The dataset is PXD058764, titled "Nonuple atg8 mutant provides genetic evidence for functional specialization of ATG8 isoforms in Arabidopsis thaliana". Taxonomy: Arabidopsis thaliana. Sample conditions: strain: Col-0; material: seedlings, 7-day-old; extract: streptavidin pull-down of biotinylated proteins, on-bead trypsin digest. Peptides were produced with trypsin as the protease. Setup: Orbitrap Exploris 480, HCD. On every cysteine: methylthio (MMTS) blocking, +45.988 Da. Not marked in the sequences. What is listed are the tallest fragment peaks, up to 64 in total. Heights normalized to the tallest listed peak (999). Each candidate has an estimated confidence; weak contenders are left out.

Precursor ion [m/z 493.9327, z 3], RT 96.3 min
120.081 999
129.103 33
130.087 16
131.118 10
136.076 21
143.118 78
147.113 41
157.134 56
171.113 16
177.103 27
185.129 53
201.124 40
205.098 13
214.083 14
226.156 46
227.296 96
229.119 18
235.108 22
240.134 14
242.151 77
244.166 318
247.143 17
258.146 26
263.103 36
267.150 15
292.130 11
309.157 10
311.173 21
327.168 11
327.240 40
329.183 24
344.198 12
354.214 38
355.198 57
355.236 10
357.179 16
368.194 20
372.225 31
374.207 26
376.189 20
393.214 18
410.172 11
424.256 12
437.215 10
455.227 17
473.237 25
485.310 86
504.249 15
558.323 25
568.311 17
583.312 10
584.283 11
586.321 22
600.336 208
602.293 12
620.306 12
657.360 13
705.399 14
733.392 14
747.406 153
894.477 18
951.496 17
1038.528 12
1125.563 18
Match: LAGISSGFFDLQPK (prob. 99%)
Modifications: none | Molecular formula: C69H106N16O20 | Calculated monoisotopic mass: 1478.7769 Da | Bond coverage: 12 of 13 | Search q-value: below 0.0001 | Source protein: Phenylalanine ammonia-lyase 1 (PAL1, P35510) | Protein positions: 249-262 | Taxon: Arabidopsis thaliana | Measured neutral mass: 1478.776 Da | Residues the ladder does not order: L1-A2
Assignments: 120.081: imm. F, 244.166: y2, 600.336: y5, 747.406: y6, 485.310: y4, 143.118: internal GI-CO, 242.151: b3, 355.198: y3-NH3, 157.134: a2, 185.129: b2, 226.156: y2-H2O, 147.113: y1, 327.240: a4, 201.124: internal IS, 354.214: y3-H2O, 263.103: internal FD, 129.103: y1-H2O, 372.225: y3, 177.103: internal GF-CO, 258.146: internal GIS, 374.207: y6++, 558.323: a7, 329.183: internal AGIS, 586.321: b7, 235.108: internal FD-CO, 376.189: internal FDL, 894.477: y7, 229.119: internal DL, 1125.563: y10, 951.496: y8, 568.311: b7-H2O, 130.087: y1-NH3, 171.113: internal GI, 357.179: internal DLQ, 504.249: internal FDLQ, 705.399: a8, 240.134: internal GIS-H2O, 733.392: b8, 205.098: internal GF, 424.256: b5-H2O, 1038.528: y9, 292.130: internal SGF, 410.172: internal FFD, 355.236: b4, 583.312: y5-NH3